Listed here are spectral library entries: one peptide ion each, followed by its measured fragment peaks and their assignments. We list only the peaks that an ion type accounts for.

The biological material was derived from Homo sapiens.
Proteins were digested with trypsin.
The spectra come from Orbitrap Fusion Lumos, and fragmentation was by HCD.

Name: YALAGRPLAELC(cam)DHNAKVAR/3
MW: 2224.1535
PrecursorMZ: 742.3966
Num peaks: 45
110.071 472 imm. H
133.043 86 imm. C(cam)
136.076 999 imm. Y
157.134 73 AL-CO internal
175.119 316 y1
185.128 83 AL internal
207.113 736 a2
211.144 65 PL internal
235.108 649 b2
246.156 130 y2
252.110 76 HN internal
282.182 84 PLA internal
345.226 106 y3
348.193 160 b3
398.236 372 y7++
411.225 74 PLAE internal
473.321 192 y4
521.788 67 b10++
535.763 119 y9++
544.357 420 y5
592.305 109 y10++
632.356 114 b6
641.374 163 y6-NH3
658.401 643 y6
688.039 83 y19+++
736.388 64 precursor-H2O+++
736.722 247 precursor-NH3+++
778.440 100 y7-NH3
795.462 539 y7
841.403 99 b15++
903.976 153 y16++
910.487 283 y8
913.528 83 b9
930.982 126 y17-NH3++
939.493 273 y17++
987.531 117 y18-NH3++
996.036 401 y18++
996.537 534 y18++ isotope
1023.045 93 y19-NH3++
1031.551 257 y19++
1032.059 361 y19++ isotope
1042.571 424 b10
1070.516 250 y9
1155.658 66 b11
1430.711 468 b13
Estimated confidence: 0.99

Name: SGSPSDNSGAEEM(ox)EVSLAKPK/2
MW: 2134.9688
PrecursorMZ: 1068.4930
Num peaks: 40
129.102 753 y1-H2O
145.061 73 b2
147.113 146 y1
214.083 47 b3-H2O
226.156 287 y2-H2O
232.093 85 b3
244.166 999 y2
272.161 46 SLA internal
282.109 170 PSD-H2O internal
300.120 394 PSD internal
317.109 46 SDN internal
354.250 56 y3-H2O
372.261 317 y3
376.155 72 M(ox)EV internal
387.152 91 SPSD internal
388.118 128 EEM(ox)-H2O internal
406.129 76 EEM(ox) internal
414.163 215 PSDN internal
443.299 181 y4
501.195 154 PSDNS internal
513.194 64 b6-H2O
535.175 58 EEM(ox)E internal
556.383 122 y5
558.217 47 PSDNSG internal
627.237 53 b7-H2O
628.225 71 b7-NH3
643.415 286 y6
742.484 110 y7
871.526 65 y8
954.562 91 y9-CH4SO
1018.560 46 y9
1083.604 92 y10-CH4SO
1147.601 45 y10
1212.643 127 y11-CH4SO
1276.639 57 y11
1283.682 62 y12-CH4SO
1340.701 139 y13-CH4SO
1404.698 74 y13
1427.731 103 y14-CH4SO
1541.774 52 y15-CH4SO
Estimated confidence: 0.99

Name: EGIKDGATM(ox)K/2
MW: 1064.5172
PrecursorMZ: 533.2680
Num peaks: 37
129.102 999 y1-H2O
130.086 127 y1-NH3
147.113 247 y1
169.061 91 b2-H2O
187.072 185 b2
230.150 157 y2-CH4SO
276.138 29 y2-H2O
294.149 135 y2
300.156 33 b3
331.199 63 y3-CH4SO
345.141 29 DGAT internal
351.693 100 y7-CH4SO++
372.189 41 KDGA internal
375.179 37 y7-NH3++
383.693 149 y7++
395.197 73 y3
408.236 28 y8-CH4SO++
436.746 106 y9-CH4SO++
440.235 42 y8++
459.257 184 y5-CH4SO
468.746 98 y9++
501.268 333 precursor-CH4SO++
523.256 160 y5
524.262 333 precursor-H2O++
543.279 44 b5
574.285 398 y6-CH4SO
582.291 36 b6-H2O
620.273 61 y6-H2O
638.283 310 y6
653.326 61 b7-H2O
671.339 52 b7
702.380 286 y7-CH4SO
748.366 31 y7-H2O
754.374 89 b8-H2O
766.377 219 y7
772.384 51 b8
855.422 70 b9-CH4SO
Estimated confidence: 0.99